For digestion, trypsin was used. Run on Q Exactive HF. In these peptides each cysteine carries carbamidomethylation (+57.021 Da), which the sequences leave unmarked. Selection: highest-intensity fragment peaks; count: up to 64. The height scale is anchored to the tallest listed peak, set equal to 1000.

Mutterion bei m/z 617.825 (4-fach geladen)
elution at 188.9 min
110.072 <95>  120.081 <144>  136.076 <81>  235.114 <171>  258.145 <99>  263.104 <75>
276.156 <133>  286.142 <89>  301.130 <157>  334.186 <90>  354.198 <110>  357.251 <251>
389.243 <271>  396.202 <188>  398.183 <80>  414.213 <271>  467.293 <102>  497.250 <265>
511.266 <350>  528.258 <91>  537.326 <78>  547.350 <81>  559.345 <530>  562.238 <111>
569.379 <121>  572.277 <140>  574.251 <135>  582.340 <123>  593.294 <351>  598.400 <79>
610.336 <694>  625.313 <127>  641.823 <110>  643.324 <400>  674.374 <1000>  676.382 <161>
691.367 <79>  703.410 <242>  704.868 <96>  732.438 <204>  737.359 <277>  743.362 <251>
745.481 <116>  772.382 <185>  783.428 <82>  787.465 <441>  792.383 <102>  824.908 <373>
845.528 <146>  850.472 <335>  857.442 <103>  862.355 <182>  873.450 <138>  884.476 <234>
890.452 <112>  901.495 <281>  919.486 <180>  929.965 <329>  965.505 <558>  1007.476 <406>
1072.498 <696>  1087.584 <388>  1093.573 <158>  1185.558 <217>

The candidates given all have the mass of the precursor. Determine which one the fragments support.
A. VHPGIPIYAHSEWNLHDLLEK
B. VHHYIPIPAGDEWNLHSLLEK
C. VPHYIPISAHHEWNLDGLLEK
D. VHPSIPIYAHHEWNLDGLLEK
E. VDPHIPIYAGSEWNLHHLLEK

Selected: C, VPHYIPISAHHEWNLDGLLEK.

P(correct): 99%
Peaks accounted for:
  110.07 H immonium
  136.08 Y immonium
  258.15 y2-18
  276.16 y2
  286.14 int(LDG)
  301.13 int(HY)
  334.19 b3
  354.20 b6(2+)
  389.24 y3
  398.18 int(PHY)
  414.21 int(HYI)
  497.25 b4
  511.27 int(PHYI)
  559.35 y5
  582.34 a5
  610.34 b5
  674.37 y6
  691.37 b12(2+)
  737.36 y12-17(2+)
  772.38 y13-18(2+)
  787.47 y7
  824.91 y14(2+)
  884.48 y8-17
  901.50 y8
  929.97 y16(2+)
  1087.58 y9